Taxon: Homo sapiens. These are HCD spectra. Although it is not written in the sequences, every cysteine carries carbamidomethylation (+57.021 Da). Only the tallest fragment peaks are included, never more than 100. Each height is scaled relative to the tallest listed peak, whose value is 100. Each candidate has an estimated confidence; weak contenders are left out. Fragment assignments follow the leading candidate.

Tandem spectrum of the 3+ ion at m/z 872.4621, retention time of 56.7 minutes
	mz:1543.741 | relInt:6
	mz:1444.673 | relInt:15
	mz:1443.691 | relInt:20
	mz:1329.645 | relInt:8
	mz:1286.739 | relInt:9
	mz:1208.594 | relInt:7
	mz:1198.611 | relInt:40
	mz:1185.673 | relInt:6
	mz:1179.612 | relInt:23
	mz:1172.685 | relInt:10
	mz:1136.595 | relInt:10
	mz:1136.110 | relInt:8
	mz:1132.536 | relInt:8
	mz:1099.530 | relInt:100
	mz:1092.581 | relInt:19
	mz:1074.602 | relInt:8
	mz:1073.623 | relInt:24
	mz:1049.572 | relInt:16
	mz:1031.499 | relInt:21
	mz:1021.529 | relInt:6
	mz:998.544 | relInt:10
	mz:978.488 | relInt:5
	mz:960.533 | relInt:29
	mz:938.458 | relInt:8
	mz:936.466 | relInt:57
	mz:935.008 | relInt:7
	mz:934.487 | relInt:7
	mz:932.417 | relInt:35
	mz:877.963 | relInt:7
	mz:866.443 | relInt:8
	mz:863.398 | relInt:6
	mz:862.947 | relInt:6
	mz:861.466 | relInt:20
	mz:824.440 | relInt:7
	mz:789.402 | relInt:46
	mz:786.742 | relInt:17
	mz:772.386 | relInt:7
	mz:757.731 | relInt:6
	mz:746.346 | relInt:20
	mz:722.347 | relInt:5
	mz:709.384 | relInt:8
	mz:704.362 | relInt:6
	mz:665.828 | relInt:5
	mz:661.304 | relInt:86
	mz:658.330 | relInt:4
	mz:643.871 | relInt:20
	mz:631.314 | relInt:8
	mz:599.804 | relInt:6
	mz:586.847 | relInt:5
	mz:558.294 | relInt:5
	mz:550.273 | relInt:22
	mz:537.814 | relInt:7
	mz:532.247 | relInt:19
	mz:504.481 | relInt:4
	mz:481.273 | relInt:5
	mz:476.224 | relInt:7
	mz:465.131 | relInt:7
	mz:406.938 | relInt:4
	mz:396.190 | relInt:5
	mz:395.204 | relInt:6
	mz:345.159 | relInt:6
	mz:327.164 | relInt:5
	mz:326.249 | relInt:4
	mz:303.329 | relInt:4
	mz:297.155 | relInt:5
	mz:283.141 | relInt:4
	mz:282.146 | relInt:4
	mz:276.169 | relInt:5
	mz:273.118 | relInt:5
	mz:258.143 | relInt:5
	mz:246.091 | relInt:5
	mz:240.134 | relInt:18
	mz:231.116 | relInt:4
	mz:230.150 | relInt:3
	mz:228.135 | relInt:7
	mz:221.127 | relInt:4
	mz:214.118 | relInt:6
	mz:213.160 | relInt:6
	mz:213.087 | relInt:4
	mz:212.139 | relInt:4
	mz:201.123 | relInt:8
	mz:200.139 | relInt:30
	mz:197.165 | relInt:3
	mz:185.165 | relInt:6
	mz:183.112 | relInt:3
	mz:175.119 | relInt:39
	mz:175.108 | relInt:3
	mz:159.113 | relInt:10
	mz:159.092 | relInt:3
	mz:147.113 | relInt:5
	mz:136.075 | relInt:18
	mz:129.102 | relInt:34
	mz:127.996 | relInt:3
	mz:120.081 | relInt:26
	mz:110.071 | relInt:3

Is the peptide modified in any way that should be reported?
Nope.

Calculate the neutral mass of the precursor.
2614.364 Da. Working: subtract the proton mass 1.00728 from the m/z, then multiply by 3.

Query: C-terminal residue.
R, that is, arginine.

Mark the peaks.
120.081,immonium F
136.075,immonium Y
159.092,immonium W
175.119,y1+
183.112,int(SI-H2O)
185.165,int(LV-CO)
201.123,int(SI)
213.160,int(LV)
214.118,int(VN)
230.150,a3+
231.116,int(MV)
240.134,b3-H2O+
246.091,int(NM)
258.143,b3+
273.118,y2-NH3+
276.169,int(FK)
327.164,b4-H2O+
345.159,int(VNM)
395.204,y6++
476.224,y3+
550.273,y8++
586.847,b12++
599.804,y9++
643.871,b13++
661.304,y5+
709.384,b14++
722.347,y11++
772.386,y6-NH3+
786.742,y20+++
789.402,y6+
824.440,y21+++
861.466,b9+
866.443,precursor-H2O+++
877.963,y14++
934.487,y15++
936.466,y7+
960.533,b10+
998.544,y16++
1073.623,b11+
1092.581,y18++
1099.530,y8+
1136.110,y19++
1172.685,b12+
1179.612,y20++
1198.611,y9+
1286.739,b13+
1329.645,y10+
1443.691,y11+

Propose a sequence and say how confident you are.
GSISSSTKLVLVNMVYFKGQWDR, probability 0.99